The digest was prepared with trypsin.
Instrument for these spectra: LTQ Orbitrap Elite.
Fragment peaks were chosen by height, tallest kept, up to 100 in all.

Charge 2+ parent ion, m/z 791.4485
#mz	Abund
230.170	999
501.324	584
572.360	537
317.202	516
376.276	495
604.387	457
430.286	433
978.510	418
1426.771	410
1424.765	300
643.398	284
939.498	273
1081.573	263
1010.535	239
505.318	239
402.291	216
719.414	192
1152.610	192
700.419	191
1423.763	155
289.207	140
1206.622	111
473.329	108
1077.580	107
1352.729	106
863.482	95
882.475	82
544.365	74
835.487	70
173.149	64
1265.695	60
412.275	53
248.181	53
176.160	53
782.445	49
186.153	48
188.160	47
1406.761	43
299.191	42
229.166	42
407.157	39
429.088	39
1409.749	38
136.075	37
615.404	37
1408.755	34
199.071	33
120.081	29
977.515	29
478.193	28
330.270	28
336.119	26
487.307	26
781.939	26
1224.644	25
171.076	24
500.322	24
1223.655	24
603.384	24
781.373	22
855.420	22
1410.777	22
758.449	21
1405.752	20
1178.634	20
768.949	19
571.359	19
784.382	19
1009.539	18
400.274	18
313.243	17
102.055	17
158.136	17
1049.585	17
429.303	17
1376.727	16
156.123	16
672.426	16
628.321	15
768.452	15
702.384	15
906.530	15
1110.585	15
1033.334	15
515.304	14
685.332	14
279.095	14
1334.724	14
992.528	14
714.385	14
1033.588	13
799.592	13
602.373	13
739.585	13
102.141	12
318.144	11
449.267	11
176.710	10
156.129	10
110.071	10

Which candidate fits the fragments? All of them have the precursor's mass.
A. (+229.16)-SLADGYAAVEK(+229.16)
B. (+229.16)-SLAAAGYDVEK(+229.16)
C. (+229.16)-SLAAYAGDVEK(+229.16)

(+229.16)-SLAAAGYDVEK(+229.16) (B). Per candidate, the matched b and y ions number 12 for A, 20 for B and 16 for C.

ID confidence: firm
Assignments:
ion	m/z
whole tag	230.17
b3	501.32
b4	572.36
b1	317.20
y1	376.28
y3	604.39
b2	430.29
b8	978.51
b5	643.40
y6	939.50
y8	1081.57
y7	1010.54
y2	505.32
a2	402.29
y4	719.41
y9	1152.61
b6	700.42
a1	289.21
b10	1206.62
a3	473.33
b9	1077.58
b7	863.48
y5	882.48
a4	544.37
a7	835.49
y10	1265.70
b2-H2O	412.28
parent-H2O++	782.45
internal-AGYD	407.16
immonium Y	136.08
a5	615.40
internal-GYD	336.12
y2-H2O	487.31
immonium E	102.06
a9	1049.59
a6	672.43
y4-NH3	702.38
internal-YD	279.10
y7-H2O	992.53